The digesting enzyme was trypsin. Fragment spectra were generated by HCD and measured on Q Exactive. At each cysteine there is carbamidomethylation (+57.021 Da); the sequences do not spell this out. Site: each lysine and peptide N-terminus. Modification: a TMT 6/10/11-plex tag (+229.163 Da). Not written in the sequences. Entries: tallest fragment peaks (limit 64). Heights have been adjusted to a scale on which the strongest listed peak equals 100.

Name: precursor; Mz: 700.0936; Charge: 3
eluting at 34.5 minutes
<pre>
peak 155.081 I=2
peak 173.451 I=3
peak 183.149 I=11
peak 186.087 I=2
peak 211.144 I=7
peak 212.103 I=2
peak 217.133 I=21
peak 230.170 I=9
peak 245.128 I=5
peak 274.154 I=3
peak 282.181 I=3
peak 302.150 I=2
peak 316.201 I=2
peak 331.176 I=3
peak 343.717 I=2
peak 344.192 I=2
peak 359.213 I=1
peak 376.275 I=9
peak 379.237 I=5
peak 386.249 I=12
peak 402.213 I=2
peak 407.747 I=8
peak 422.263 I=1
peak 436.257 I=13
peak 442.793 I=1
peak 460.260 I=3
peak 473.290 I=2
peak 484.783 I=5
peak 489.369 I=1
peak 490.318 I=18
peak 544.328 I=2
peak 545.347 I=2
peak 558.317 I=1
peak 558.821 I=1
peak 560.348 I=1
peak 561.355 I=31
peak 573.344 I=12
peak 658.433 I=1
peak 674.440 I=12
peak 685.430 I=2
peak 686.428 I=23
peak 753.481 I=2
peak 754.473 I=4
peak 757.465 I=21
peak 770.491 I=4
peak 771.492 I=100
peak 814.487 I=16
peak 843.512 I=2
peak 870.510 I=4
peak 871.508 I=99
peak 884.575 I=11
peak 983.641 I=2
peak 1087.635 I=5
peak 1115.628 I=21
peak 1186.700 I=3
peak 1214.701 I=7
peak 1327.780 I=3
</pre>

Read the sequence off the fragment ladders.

The uncharged mass of the precursor at m/z 700.0936 (3+) is 2097.259 Da.

y series, read from the C-terminus, beginning at water plus a proton (19.018):
y1 376.275: +357.257 = K(+229.16)
y2 490.318: +114.043 = N
y3 561.355: +71.037 = A
y4 674.440: +113.085 = L/I
y5 771.492: +97.052 = P
y6 884.575: +113.083 = L/I
y7 983.641: +99.066 = V
From the final y ion to the full peptide (MH+): 1114.63 = a gap of unknown composition

From the N-terminus, the b series, with one proton (1.007) as its origin:
b1 359.213: +358.206 = E with the terminal +229.16
b2 460.260: +101.047 = T
b3 573.344: +113.084 = L/I
b4 686.428: +113.084 = L/I
b5 757.465: +71.037 = A
b6 814.487: +57.022 = G
b7 871.508: +57.021 = G
b9 1115.628: +244.120 = a gap that could be F + P, or L/I + M
b10 1214.701: +99.073 = V
b11 1327.780: +113.079 = L/I

The steps fix ETLLAGG[gap 244.120]VLPLANK, where a mass stands for residues that they leave open. Mass does not tell L from I, so L stands for either.

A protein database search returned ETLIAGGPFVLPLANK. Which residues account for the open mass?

The gap of 244.120 is PF, calculated 244.121.
Total: 2097.260 Da calculated, 2097.259 Da from the precursor.

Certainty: confident
Fragment assignments: 376.275 [y1 +K], 490.318 [y2 +N], 561.355 [y3 +A], 674.440 [y4 +L], 771.492 [y5 +P], 386.249 [y5++], 884.575 [y6 +L], 442.793 [y6++], 983.641 [y7 +V], 359.213 [b1 +E], 460.260 [b2 +T], 573.344 [b3 +L], 686.428 [b4 +I], 757.465 [b5 +A], 814.487 [b6 +G], 871.508 [b7 +G], 1115.628 [b9 +PF], 1214.701 [b10 +V], 1327.780 [b11 +L], 473.290 [y2-NH3], 544.328 [y3-NH3], 545.347 [a3], 658.433 [a4], 843.512 [a7], 1087.635 [a9], 1186.700 [a10], 155.081 [int. GP], 183.149 [int. LP-CO], 186.087 [int. AN], 211.144 [int. LP], 212.103 [int. GGP], 217.133 [int. PF-CO], 245.128 [int. PF], 282.181 [int. PLA], 302.150 [int. GPF], 230.170 [cleaved tag]